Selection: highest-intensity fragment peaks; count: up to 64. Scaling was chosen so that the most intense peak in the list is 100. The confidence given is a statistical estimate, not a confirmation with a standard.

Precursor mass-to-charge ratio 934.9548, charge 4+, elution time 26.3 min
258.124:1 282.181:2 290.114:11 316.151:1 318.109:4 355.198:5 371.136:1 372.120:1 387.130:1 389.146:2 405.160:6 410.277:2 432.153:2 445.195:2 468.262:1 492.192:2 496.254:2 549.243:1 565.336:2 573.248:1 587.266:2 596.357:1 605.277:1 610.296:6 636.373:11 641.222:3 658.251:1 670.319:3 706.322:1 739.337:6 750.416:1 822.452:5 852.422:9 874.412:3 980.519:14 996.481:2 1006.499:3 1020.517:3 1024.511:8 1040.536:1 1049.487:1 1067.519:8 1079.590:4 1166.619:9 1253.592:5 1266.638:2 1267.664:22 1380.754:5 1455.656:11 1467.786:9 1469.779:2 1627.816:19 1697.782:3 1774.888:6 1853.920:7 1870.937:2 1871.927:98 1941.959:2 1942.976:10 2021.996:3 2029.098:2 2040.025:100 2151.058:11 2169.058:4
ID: D[Dehydrated]GYNPEKPLAWSDLEPAPFC[Carbamidomethyl]SITSVKLENGTYR
Confidence: 85%
Competing matches: other, probability 15%
PTMs: dehydration on D1 and carbamidomethylation on C20; Explained intensity: 91%; Cleavages seen: 23 of 32; Neutral mass: 3735.790 Da
Marked peaks: y18 2040.025 | y16 1871.927 | y11 1267.664 | y14 1627.816 | y8 980.519 | y19-H2O 2151.058 | b13 1455.656 | a3 290.114 | internal PEKPLA 636.373 | y17 1942.976 | y13 1467.786 | y7 852.422 | y10 1166.619 | b10 1067.519 | y16-H2O 1853.920 | y5 610.296 | y15 1774.888 | internal PFC[Carbamidomethyl] 405.160 | y6 739.337 | y12 1380.754 | b11 1253.592 | internal PEK 355.198 | y19 2169.058 | y9 1079.590 | b3 318.109 | b15 1697.782 | b6-NH3 641.222 | internal PLAWSD 670.319 | y18++ 1020.517 | internal WSD 389.146 | b9 996.481 | b4 432.153 | y4 496.254 | internal KPLA 410.277 | internal SDLE 445.195 | internal PFC[Carbamidomethyl]S 492.192 | internal PLA 282.181 | internal PEKPL 565.336 | b6 658.251 | internal SDL 316.151 | internal PFC[Carbamidomethyl]SI 605.277 | internal PLAW 468.262 | internal PFC[Carbamidomethyl]SIT 706.322 | internal AW 258.124 | internal PAPFC[Carbamidomethyl] 573.248 | internal WSD-H2O 371.136

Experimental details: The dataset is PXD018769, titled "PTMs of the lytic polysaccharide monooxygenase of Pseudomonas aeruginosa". The sample comes from Pseudomonas aeruginosa. Recorded for this sample: material: purified CbpD protein. Peptides were generated by digestion with trypsin. The instrument was Q Exactive.